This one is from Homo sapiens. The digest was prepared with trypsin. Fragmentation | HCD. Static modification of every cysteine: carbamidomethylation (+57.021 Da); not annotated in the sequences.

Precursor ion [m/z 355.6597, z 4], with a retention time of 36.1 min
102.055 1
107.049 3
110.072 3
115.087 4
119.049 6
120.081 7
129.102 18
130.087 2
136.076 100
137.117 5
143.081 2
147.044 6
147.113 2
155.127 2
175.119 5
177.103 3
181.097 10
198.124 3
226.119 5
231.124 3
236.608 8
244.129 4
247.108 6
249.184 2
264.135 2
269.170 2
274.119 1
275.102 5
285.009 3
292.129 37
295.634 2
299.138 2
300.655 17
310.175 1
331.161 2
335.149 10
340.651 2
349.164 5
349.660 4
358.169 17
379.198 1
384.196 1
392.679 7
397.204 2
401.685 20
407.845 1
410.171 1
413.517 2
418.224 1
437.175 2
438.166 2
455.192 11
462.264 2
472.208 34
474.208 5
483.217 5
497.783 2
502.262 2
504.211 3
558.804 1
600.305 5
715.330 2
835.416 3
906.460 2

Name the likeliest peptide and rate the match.
YQYYSN[Deamidated]KHCR
Certainty: 99%

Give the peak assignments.
y1 +R: 175.119
y2 +C: 335.149
y3 +H: 472.208
y3^2: 236.608
y4 +K: 600.305
y4^2: 300.655
y5 +N[Deamidated]: 715.330
y5^2: 358.169
y6^2 +S: 401.685
y7^2 +Y: 483.217
b2 +YQ: 292.129
b3 +Y: 455.192
y5-NH3^2: 349.660
y6-H2O^2: 392.679
y7-H2O^2: 474.208
b2-H2O: 274.119
b2-NH3: 275.102
b3-NH3: 438.166
a2: 264.135
int. N[Deamidated]K: 244.129
int. SN[Deamidated]K: 331.161
immonium H: 110.072
immonium Y: 136.076